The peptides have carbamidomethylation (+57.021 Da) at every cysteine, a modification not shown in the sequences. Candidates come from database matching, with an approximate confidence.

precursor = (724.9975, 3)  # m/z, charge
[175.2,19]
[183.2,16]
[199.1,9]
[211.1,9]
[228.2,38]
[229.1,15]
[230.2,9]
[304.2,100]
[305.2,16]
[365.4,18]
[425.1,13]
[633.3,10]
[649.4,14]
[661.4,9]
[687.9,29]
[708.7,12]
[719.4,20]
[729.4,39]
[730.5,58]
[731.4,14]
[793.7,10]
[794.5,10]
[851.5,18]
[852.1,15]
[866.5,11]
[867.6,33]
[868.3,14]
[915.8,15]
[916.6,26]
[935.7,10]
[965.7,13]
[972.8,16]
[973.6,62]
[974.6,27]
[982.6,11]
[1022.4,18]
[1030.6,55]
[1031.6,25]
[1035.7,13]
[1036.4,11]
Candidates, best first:
* INN(+0.98)EDNSQFKDHPTLN(+0.98)ER [0.65]
* IN(+0.98)NEDNSQFKDHPTLN(+0.98)ER [0.10]
* INNEDN(+0.98)SQFKDHPTLN(+0.98)ER [0.10]
* INNEDNSQ(+0.98)FKDHPTLN(+0.98)ER [0.05]
Localization is not certain.
Protein match: Serine/threonine-protein kinase tousled-like 1 (TLK1, Q9UKI8)
Measured neutral mass: 2171.971 Da
Identified fragments for the first candidate:
- y1, 175.2
- b2-NH3, 211.1
- b2, 228.2
- y2, 304.2
- y5, 633.3
- y16³⁺, 649.4
- prec-H2O³⁺, 719.4
- y6, 730.5
- y6 M+1, 731.4
- y14²⁺, 851.5
- y7, 867.6
- b16²⁺, 935.7
- y16²⁺, 973.6
- y8, 982.6
- y17²⁺, 1030.6

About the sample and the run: The sample comes from Homo sapiens. Sample details: strain: HEK293T; material: cells; treatment: tandem affinity purification with SFB-TLK1 bait; extract: streptavidin and S-protein affinity purified complexes. enzyme=trypsin. Run on Orbitrap Fusion Lumos. Fragments were measured at unit resolution, so match them within 0.5 m/z.